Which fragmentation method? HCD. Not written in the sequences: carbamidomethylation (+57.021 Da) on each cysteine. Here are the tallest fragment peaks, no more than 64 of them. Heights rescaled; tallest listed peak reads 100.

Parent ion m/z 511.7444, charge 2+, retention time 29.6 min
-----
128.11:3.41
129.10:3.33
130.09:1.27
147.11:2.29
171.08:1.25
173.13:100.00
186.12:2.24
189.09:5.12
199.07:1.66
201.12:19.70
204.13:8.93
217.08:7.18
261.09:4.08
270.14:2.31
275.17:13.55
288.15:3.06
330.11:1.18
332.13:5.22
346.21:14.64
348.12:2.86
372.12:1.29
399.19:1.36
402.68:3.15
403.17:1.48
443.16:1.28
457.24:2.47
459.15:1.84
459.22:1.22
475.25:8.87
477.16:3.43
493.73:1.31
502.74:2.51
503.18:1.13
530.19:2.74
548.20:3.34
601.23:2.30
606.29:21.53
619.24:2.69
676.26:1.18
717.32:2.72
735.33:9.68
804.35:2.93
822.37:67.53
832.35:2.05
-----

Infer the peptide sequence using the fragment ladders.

Precursor at m/z 511.7444 and 2+, hence neutral mass 1021.474 Da.

Here is the y series, read from the C-terminus and starting from water plus a proton (19.018):
y1 147.11: +128.09 = K
y2 204.13: +57.02 = G
y3 275.17: +71.04 = A
y4 346.21: +71.04 = A
y5 475.25: +129.04 = E
y6 606.29: +131.04 = M
y7 735.33: +129.04 = E
y8 822.37: +87.04 = S
Remainder from the last y ion to MH+: 200.11 = tentatively L/I + S, or T + V, order unknown

b ladder (N-terminus first), start = proton (1.007):
b2 201.12: +200.11 = tentatively L/I + S, or T + V, order unknown
b3 288.15: +87.03 = S

Reading, N- to C-terminus: <200.11>SEMEAAGK (unresolved stretches are given as masses).

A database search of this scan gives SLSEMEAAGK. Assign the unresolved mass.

200.11: SL, 200.116 by calculation
Its calculated mass is 1021.475 Da, and the precursor gives 1021.474.

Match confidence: 0.99
Peak labels: 129.10: y1-H2O, 130.09: y1-NH3, 147.11: y1, 173.13: a2, 186.12: y2-H2O, 189.09: internal SE-CO, 199.07: internal SE-H2O, 201.12: b2, 204.13: y2, 217.08: internal SE, 261.09: internal EM, 270.14: b3-H2O, 275.17: y3, 288.15: b3, 330.11: internal SEM-H2O, 332.13: internal MEA, 346.21: y4, 348.12: internal SEM, 399.19: b4-H2O, 402.68: y8-H2O++, 403.17: internal MEAA, 457.24: y5-H2O, 459.22: y9-H2O++, 475.25: y5, 477.16: internal SEME, 502.74: parent-H2O++, 606.29: y6, 717.32: y7-H2O, 735.33: y7, 804.35: y8-H2O, 822.37: y8